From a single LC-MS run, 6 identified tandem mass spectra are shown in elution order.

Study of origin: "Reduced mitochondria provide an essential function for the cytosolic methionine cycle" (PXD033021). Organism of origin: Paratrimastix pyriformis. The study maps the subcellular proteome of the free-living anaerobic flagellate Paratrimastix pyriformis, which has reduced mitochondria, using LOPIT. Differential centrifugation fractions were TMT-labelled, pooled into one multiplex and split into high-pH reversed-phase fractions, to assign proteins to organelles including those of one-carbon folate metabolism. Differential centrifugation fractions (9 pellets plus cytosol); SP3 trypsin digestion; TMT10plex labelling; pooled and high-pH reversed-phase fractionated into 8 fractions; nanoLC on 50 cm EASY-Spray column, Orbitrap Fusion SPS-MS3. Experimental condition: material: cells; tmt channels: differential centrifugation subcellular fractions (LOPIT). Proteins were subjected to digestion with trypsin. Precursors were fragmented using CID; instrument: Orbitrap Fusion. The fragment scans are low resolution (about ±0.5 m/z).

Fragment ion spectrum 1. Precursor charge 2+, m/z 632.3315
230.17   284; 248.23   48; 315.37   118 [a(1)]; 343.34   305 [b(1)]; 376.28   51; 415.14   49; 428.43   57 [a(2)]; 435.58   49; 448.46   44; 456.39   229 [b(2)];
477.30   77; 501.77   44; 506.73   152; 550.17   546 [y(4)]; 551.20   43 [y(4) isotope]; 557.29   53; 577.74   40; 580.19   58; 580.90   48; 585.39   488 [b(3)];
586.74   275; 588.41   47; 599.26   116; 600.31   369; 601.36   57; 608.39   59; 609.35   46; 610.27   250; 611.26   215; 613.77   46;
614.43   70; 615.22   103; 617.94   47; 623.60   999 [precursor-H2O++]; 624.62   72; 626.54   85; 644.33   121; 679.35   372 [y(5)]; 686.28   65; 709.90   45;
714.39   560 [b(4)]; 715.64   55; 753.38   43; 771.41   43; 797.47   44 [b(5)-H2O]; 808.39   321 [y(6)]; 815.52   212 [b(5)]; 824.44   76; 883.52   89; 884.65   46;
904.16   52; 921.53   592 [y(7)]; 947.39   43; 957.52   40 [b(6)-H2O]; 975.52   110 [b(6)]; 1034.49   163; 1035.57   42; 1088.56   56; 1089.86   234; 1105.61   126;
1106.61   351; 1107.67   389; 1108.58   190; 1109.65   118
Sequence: [+229.1629]-LLEETC[+57.0215]NR
Reliability: very high
Modifications: a TMT 6/10/11-plex tag on the N-terminus and carbamidomethylation on C6 | Elemental formula: C49[13C]4H91N14[15N]O18S | Backbone bonds with an ion: 6 of 7 | Order not shown by the fragments: N7-R8

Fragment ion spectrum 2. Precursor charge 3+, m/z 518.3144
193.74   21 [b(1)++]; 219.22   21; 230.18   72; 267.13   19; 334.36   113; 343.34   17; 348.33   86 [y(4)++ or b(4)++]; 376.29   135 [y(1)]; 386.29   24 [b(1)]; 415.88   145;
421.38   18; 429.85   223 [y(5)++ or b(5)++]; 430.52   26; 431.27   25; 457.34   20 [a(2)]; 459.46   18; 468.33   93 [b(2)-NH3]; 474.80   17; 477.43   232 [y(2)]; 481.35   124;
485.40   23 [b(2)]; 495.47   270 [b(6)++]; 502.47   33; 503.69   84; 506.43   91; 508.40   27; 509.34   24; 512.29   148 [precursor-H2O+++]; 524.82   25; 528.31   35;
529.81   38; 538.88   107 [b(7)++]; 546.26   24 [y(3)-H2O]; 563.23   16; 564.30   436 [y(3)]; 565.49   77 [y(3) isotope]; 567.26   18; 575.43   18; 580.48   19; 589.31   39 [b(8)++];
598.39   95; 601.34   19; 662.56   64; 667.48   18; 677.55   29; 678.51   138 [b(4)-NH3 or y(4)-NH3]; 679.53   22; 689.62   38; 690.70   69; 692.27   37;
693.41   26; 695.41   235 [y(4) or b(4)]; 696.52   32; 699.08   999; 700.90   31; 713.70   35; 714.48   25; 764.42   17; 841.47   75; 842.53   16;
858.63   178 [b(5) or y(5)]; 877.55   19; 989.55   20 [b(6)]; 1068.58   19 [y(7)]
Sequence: [+229.1629]-RVPLYMSTK[+229.1629]
Reliability: very high
Modifications: a TMT 6/10/11-plex tag on the N-terminus and a TMT 6/10/11-plex tag on K9 | Elemental formula: C65[13C]8H123N15[15N]2O17S | Backbone bonds with an ion: 5 of 8 | Order not shown by the fragments: P3-M6

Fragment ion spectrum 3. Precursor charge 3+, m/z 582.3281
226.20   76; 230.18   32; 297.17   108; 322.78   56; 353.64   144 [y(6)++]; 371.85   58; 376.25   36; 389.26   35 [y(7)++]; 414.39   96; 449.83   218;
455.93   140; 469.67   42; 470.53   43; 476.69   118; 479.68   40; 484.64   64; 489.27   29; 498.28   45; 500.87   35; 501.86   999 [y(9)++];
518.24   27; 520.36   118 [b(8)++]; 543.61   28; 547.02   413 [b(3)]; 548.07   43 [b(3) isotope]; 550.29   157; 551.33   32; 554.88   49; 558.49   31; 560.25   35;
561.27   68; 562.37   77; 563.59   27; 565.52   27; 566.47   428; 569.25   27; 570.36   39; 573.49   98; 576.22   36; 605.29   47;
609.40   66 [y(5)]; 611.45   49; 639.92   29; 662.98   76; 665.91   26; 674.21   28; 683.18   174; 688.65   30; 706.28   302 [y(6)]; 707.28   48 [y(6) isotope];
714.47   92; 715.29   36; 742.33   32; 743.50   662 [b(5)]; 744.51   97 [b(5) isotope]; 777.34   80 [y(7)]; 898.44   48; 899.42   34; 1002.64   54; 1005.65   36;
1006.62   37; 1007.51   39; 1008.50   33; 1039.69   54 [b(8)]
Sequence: [+229.1629]-AFVPVPQAPPEAHR
Reliability: high
Modifications: a TMT 6/10/11-plex tag on the N-terminus | Elemental formula: C78[13C]4H126N21[15N]O20 | Backbone bonds with an ion: 5 of 13 | Order not shown by the fragments: A1-V3, P4-V5, P6-Q7, P10-R14

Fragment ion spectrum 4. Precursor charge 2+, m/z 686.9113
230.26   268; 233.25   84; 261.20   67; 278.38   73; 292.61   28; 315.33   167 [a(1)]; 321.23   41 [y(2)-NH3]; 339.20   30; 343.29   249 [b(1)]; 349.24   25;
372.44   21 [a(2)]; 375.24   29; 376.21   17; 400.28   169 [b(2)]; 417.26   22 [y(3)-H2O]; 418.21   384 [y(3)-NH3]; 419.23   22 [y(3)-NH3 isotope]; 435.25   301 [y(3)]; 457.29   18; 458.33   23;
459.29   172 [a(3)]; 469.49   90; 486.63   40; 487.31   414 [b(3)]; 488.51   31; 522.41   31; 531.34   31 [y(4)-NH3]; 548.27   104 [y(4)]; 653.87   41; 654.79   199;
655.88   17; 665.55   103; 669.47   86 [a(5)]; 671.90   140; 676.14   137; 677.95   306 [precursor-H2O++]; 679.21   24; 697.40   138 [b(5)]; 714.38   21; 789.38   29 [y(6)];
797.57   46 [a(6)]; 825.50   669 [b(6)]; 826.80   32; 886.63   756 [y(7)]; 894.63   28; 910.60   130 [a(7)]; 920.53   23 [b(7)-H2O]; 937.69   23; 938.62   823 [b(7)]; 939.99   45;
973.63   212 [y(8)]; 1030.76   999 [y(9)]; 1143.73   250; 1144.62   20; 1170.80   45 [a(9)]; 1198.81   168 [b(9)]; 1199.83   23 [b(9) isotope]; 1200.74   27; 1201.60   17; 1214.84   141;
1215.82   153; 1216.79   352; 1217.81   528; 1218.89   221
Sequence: [+229.1629]-LGSPIQIPYR
Reliability: very high
Modifications: a TMT 6/10/11-plex tag on the N-terminus | Elemental formula: C61[13C]4H106N15[15N]O16 | Backbone bonds with an ion: 8 of 9 | Order not shown by the fragments: P8-Y9

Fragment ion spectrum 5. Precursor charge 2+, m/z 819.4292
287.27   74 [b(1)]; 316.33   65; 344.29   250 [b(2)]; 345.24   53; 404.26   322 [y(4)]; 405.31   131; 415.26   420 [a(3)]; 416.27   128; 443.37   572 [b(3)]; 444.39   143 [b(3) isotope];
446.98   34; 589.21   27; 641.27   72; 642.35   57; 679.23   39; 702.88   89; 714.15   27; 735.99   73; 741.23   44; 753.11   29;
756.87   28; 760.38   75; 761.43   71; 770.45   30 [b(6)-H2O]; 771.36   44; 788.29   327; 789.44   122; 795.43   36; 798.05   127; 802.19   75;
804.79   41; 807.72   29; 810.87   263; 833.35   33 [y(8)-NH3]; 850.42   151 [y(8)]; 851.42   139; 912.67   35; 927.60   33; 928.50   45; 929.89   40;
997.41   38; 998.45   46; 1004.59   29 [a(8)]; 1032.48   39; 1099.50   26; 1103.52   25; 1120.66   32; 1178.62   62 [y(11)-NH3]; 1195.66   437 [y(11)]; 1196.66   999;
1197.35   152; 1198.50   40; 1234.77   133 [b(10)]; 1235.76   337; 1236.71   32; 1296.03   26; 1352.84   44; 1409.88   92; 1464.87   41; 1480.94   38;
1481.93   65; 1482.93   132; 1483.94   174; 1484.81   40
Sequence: [+229.1629]-GGVPTFPFSDAASR
Reliability: very high
Modifications: a TMT 6/10/11-plex tag on the N-terminus | Elemental formula: C71[13C]4H113N18[15N]O22 | Backbone bonds with an ion: 5 of 13 | Order not shown by the fragments: P4-F6, P7-D10, A11-R14

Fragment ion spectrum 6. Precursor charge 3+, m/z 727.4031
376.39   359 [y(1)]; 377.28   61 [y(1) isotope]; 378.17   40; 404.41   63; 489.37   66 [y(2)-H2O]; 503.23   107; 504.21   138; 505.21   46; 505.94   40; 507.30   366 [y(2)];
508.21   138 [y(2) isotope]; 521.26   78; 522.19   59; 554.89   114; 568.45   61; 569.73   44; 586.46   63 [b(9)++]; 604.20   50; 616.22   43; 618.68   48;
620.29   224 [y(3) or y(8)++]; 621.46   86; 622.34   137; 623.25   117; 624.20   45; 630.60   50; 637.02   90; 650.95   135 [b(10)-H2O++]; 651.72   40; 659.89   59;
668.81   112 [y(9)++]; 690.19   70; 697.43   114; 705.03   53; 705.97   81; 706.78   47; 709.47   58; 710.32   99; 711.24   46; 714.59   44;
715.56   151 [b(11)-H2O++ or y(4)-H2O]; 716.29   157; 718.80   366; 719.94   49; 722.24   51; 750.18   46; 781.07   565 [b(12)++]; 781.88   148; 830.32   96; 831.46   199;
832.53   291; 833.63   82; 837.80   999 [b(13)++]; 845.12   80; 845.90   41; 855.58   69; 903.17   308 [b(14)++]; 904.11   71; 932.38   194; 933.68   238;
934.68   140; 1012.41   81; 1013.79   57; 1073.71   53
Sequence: [+229.1629]-LLEGSDPETFELLMK[+229.1629]
Reliability: high
Modifications: a TMT 6/10/11-plex tag on the N-terminus and a TMT 6/10/11-plex tag on K15 | Elemental formula: C93[13C]8H164N18[15N]2O30S | Backbone bonds with an ion: 5 of 14 | Order not shown by the fragments: L1-D6, P7-T9, F10-L12